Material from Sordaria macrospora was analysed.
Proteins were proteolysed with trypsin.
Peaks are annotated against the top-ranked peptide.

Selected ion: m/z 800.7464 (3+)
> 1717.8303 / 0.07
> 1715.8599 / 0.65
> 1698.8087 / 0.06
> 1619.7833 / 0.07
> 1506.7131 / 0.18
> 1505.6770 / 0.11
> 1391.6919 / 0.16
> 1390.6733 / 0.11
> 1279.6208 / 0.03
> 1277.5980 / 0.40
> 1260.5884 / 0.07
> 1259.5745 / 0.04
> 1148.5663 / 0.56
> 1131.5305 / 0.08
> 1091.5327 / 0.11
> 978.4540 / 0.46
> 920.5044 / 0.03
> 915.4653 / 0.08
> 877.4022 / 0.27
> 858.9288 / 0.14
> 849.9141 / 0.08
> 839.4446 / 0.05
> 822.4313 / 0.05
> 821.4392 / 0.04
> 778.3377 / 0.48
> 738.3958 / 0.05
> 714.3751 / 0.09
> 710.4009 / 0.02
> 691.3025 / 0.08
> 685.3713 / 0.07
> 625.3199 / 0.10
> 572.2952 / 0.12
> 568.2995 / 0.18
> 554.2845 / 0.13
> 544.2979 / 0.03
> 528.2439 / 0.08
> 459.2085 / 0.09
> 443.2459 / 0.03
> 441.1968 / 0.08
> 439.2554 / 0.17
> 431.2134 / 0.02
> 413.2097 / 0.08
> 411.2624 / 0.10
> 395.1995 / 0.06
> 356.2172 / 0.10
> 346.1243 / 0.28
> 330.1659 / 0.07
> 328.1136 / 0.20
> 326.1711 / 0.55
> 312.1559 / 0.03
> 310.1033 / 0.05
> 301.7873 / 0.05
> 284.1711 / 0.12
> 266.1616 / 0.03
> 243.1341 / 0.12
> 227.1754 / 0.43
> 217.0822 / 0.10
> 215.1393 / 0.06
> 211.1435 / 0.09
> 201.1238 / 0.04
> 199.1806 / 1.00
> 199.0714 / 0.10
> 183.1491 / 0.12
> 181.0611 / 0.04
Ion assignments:
183.1491: internal-IP-CO
199.0714: internal-ES-H2O
199.1806: a2
201.1238: internal-TV
211.1435: internal-IP
215.1393: internal-LT
217.0822: internal-ES
227.1754: b2
243.1341: internal-IE
266.1616: y2-H2O
284.1711: y2
312.1559: internal-IES-H2O
326.1711: internal-PLD
328.1136: internal-ESE-H2O
330.1659: internal-IES
346.1243: internal-ESE
356.2172: b3
395.1995: y3-H2O
413.2097: y3
439.2554: internal-IPLD
443.2459: b4
459.2085: internal-IESE
528.2439: y4
544.2979: a5
554.2845: b5-H2O
568.2995: internal-PLDIE
572.2952: b5
625.3199: internal-PLDIEG
685.3713: b6
691.3025: y5
778.3377: y6
849.9141: y15-NH3++
877.4022: y7
978.4540: y8
1091.5327: y9
1131.5305: y10-NH3
1148.5663: y10
1259.5745: y11-H2O
1260.5884: y11-NH3
1277.5980: y11
1390.6733: y12
1698.8087: y15-NH3
1715.8599: y15
Likeliest peptide: LIESEIPLDIEGLTVSYDEHK, probability 0.99
Molecular formula: C107H170N24O38 | Theoretical neutral mass: 2399.2108 Da | Error: +2.7 ppm | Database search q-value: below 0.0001 | Protein: Fatty acid synthase subunit beta (SMACR_00840, A0A8S8ZKQ6) | Species: Sordaria macrospora | Residues whose order the peaks leave open: P7-D9, H20-K21